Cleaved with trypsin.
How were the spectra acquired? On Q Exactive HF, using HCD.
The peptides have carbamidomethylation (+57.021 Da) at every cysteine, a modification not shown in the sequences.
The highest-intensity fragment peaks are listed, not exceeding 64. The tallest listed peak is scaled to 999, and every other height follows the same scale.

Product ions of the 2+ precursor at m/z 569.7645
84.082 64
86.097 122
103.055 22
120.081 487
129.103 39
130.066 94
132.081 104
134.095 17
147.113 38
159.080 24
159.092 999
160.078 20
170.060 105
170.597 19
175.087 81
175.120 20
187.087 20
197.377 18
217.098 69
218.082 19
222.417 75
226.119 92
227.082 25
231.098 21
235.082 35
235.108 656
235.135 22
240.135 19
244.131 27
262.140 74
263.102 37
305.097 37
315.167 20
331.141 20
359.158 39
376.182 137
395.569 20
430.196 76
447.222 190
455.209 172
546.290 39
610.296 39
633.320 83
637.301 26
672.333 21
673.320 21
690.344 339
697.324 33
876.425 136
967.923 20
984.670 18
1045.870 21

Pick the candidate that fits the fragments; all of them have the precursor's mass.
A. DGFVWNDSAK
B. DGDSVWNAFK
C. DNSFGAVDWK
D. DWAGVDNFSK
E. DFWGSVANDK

The answer is E, DFWGSVANDK. Ion matches (b and y): 1 for A, 1 for B, 1 for C, 1 for D and 9 for E.

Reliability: 0.99
Peak assignments:
147.113	y1
262.140	y2
376.182	y3
447.222	y4
546.290	y5
633.320	y6
690.344	y7
876.425	y8
263.102	b2
129.103	y1-H2O
244.131	y2-H2O
359.158	y3-NH3
430.196	y4-NH3
672.333	y7-H2O
673.320	y7-NH3
235.108	a2
315.167	int GSVA
331.141	int WGS
84.082	Imm-K-NH3
120.081	Imm-F
159.092	Imm-W